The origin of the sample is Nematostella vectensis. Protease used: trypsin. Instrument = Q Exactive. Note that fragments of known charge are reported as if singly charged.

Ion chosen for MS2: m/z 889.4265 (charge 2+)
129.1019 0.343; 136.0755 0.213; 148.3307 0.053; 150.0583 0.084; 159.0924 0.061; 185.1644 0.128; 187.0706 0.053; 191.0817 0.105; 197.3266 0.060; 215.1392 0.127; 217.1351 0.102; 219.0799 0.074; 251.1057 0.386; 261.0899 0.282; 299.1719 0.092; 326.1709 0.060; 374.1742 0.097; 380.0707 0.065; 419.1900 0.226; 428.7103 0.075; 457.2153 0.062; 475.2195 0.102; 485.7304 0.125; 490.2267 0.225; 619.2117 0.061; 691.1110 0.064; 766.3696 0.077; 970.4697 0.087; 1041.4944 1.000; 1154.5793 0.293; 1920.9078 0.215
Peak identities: none
ID: no reliable match
Measured neutral mass: 1776.838 Da